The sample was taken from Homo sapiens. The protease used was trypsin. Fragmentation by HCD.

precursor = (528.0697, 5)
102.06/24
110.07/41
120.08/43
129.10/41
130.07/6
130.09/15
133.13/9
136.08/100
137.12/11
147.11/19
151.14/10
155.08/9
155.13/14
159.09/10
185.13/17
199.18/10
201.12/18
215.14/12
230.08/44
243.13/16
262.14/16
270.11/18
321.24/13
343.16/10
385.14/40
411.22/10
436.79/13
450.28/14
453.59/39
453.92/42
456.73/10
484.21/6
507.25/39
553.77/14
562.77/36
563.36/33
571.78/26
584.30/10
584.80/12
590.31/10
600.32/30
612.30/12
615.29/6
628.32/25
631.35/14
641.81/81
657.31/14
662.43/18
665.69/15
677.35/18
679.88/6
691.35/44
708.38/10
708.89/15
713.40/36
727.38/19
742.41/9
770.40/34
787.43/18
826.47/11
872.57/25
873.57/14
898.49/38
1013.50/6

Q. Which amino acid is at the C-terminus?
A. Lysine, i.e. K.

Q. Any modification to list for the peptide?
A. Modifications to report: none.

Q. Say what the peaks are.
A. y1 147.11, y2 262.14, y5 590.31, y6 727.38, y6 3+ 243.13, y8 2+ 456.73, y9 1013.50, y9 2+ 507.25, y10 2+ 571.78, y11 2+ 628.32, b5 657.31, b6 770.40, b7 898.49, b10 2+ 584.30, b11 2+ 641.81, b12 2+ 691.35, y1-H2O 129.10, y1-NH3 130.09, y10-H2O 2+ 562.77, int(PGD) 270.11, int(PGDD) 385.14, int(PGDDV) 484.21, immonium E 102.06, immonium H 110.07, immonium W 159.09, b10 2+ isotope 584.80

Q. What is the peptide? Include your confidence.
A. ARWDQLKPGDDVIETGQHNTLDK (confident, 99%)

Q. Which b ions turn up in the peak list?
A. b5, b6, b7, b10, b11 and b12.

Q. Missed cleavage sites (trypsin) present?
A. Missed cleavages: 1; C-terminal to R2.